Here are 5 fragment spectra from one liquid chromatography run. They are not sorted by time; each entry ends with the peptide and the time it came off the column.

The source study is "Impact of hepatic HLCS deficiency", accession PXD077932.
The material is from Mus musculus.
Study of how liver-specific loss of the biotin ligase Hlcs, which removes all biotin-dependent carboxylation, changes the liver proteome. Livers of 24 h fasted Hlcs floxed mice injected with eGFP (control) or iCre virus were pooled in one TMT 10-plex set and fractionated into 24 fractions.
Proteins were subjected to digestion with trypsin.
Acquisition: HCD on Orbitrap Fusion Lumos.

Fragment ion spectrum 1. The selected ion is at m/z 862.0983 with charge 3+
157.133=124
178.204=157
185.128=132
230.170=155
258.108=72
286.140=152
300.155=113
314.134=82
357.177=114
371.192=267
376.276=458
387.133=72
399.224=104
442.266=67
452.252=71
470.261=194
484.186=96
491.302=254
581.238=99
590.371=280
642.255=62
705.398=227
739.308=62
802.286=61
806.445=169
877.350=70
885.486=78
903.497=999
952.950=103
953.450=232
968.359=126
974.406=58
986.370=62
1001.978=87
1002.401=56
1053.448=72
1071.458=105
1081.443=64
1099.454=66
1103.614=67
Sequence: AIVDALPPPC[+57.0215]ESAC[+57.0215]SLPTDVDK[+229.1629] (0.99)
Annotated peaks:
157.133=124 <a2>
178.204=157 <?>
185.128=132 <b2>
230.170=155 <whole tag>
258.108=72 <?>
286.140=152 <int(VDA)>
300.155=113 <int(DAL)>
314.134=82 <int(PTD)>
357.177=114 <?>
371.192=267 <?>
376.276=458 <y1>
387.133=72 <int(PC[+57.0215]E)>
399.224=104 <b4>
442.266=67 <a5>
452.252=71 <y6^2>
470.261=194 <b5>
484.186=96 <int(PPC[+57.0215]E)>
491.302=254 <y2>
581.238=99 <int(PPPC[+57.0215]E)>
590.371=280 <y3>
642.255=62 <int(PPC[+57.0215]ESA)>
705.398=227 <y4>
739.308=62 <?>
802.286=61 <?>
806.445=169 <y5>
877.350=70 <?>
885.486=78 <y6-H2O>
903.497=999 <y6>
952.950=103 <y15^2>
953.450=232 <y15^2+i>
968.359=126 <?>
974.406=58 <?>
986.370=62 <?>
1001.978=87 <?>
1002.401=56 <?>
1053.448=72 <?>
1071.458=105 <?>
1081.443=64 <?>
1099.454=66 <?>
1103.614=67 <y8>
RT: 60.5 min

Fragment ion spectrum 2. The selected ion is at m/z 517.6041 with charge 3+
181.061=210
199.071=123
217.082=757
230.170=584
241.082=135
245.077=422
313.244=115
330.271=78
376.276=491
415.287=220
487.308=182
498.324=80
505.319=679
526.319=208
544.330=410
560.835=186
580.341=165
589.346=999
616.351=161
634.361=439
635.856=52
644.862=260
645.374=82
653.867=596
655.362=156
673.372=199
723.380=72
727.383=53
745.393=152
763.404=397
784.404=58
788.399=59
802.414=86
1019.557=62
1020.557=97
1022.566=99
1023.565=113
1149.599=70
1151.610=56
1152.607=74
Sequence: DEEGK[+229.1629]EEEK[+229.1629] (0.99)
Annotated peaks:
181.061=210 <?>
199.071=123 <?>
217.082=757 <a2>
230.170=584 <whole tag>
241.082=135 <?>
245.077=422 <b2>
313.244=115 <?>
330.271=78 <?>
376.276=491 <y1>
415.287=220 <int(GK[+229.1629])>
487.308=182 <y2-H2O>
498.324=80 <?>
505.319=679 <y2>
526.319=208 <int(EGK[+229.1629]-H2O)>
544.330=410 <int(EGK[+229.1629])>
560.835=186 <y5^2>
580.341=165 <y6-H2O^2>
589.346=999 <y6^2>
616.351=161 <y3-H2O>
634.361=439 <y3>
635.856=52 <?>
644.862=260 <y7-H2O^2>
645.374=82 <?>
653.867=596 <y7^2>
655.362=156 <?>
673.372=199 <int(EEGK[+229.1629])>
723.380=72 <?>
727.383=53 <?>
745.393=152 <y4-H2O>
763.404=397 <y4>
784.404=58 <?>
788.399=59 <b5>
802.414=86 <?>
1019.557=62 <?>
1020.557=97 <?>
1022.566=99 <?>
1023.565=113 <?>
1149.599=70 <?>
1151.610=56 <?>
1152.607=74 <?>
RT: 21.3 min

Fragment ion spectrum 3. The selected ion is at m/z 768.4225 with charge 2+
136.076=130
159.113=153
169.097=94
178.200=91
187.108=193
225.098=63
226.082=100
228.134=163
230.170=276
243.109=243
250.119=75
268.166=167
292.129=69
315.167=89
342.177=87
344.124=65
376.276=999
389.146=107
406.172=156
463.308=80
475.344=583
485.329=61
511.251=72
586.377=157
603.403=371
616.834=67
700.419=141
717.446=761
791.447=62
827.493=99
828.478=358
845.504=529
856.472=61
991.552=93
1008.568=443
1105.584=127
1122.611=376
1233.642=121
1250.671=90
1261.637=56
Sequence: VSVQNYQNQVK[+229.1629] (0.99)
Annotated peaks:
136.076=130 <Imm-Y>
159.113=153 <a2>
169.097=94 <b2-H2O>
178.200=91 <?>
187.108=193 <b2>
225.098=63 <?>
226.082=100 <?>
228.134=163 <int(VQ)>
230.170=276 <whole tag>
243.109=243 <int(QN)>
250.119=75 <?>
268.166=167 <b3-H2O>
292.129=69 <int(YQ)>
315.167=89 <int(SVQ)>
342.177=87 <int(VQN)>
344.124=65 <?>
376.276=999 <y1>
389.146=107 <?>
406.172=156 <int(QNY)>
463.308=80 <?>
475.344=583 <y2>
485.329=61 <?>
511.251=72 <b5-NH3>
586.377=157 <y3-NH3>
603.403=371 <y3>
616.834=67 <?>
700.419=141 <y4-NH3>
717.446=761 <y4>
791.447=62 <?>
827.493=99 <?>
828.478=358 <y5-NH3>
845.504=529 <y5>
856.472=61 <?>
991.552=93 <?>
1008.568=443 <y6>
1105.584=127 <y7-NH3>
1122.611=376 <y7>
1233.642=121 <y8-NH3>
1250.671=90 <y8>
1261.637=56 <?>
RT: 35.8 min

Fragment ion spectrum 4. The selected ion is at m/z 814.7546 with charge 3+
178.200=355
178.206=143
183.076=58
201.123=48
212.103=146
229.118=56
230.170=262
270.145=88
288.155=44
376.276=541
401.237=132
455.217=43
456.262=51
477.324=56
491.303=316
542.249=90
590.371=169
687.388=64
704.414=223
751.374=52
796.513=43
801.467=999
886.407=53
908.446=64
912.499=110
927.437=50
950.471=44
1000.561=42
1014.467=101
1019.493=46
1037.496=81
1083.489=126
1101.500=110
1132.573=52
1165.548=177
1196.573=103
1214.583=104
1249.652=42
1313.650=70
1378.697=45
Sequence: SSLATM[+15.9949]AHAQSLVEAQPNVDK[+229.1629] (0.95)
Annotated peaks:
178.200=355 <?>
178.206=143 <?>
183.076=58 <?>
201.123=48 <int(SL)>
212.103=146 <int(PN)>
229.118=56 <int(VE)>
230.170=262 <whole tag>
270.145=88 <b3-H2O>
288.155=44 <b3>
376.276=541 <y1>
401.237=132 <y5^2>
455.217=43 <?>
456.262=51 <y6-H2O^2>
477.324=56 <?>
491.303=316 <y2>
542.249=90 <b11-H2O^2>
590.371=169 <y3>
687.388=64 <y4-NH3>
704.414=223 <y4>
751.374=52 <b8-CH4SO>
796.513=43 <?>
801.467=999 <y5>
886.407=53 <b9>
908.446=64 <?>
912.499=110 <y6-NH3>
927.437=50 <?>
950.471=44 <b10-CH4SO>
1000.561=42 <y7>
1014.467=101 <b10>
1019.493=46 <?>
1037.496=81 <b11-CH4SO>
1083.489=126 <b11-H2O>
1101.500=110 <b11>
1132.573=52 <?>
1165.548=177 <?>
1196.573=103 <b12-H2O>
1214.583=104 <b12>
1249.652=42 <b13-CH4SO>
1313.650=70 <b13>
1378.697=45 <b14-CH4SO>
RT: 51.4 min

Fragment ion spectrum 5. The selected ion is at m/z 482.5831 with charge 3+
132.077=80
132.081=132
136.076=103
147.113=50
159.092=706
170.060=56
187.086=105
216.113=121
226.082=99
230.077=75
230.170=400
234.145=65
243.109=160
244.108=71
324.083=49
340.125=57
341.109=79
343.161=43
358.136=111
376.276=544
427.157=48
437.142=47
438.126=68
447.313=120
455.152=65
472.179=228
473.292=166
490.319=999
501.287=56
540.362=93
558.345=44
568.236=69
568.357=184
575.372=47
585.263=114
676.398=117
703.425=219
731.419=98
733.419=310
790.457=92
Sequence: NQDNLQGWNK[+229.1629] (0.99)
Annotated peaks:
132.077=80 <?>
132.081=132 <?>
136.076=103 <?>
147.113=50 <?>
159.092=706 <Imm-W>
170.060=56 <?>
187.086=105 <?>
216.113=121 <int(GW-CO)>
226.082=99 <b2-NH3>
230.077=75 <int(DN)>
230.170=400 <whole tag>
234.145=65 <?>
243.109=160 <b2>
244.108=71 <int(GW)>
324.083=49 <?>
340.125=57 <b3-H2O>
341.109=79 <b3-NH3>
343.161=43 <int(DNL)>
358.136=111 <b3>
376.276=544 <y1>
427.157=48 <?>
437.142=47 <?>
438.126=68 <?>
447.313=120 <?>
455.152=65 <b4-NH3>
472.179=228 <b4>
473.292=166 <y2-NH3>
490.319=999 <y2>
501.287=56 <?>
540.362=93 <?>
558.345=44 <?>
568.236=69 <b5-NH3>
568.357=184 <?>
575.372=47 <?>
585.263=114 <b5>
676.398=117 <y3>
703.425=219 <?>
731.419=98 <?>
733.419=310 <y4>
790.457=92 <?>
RT: 42.9 min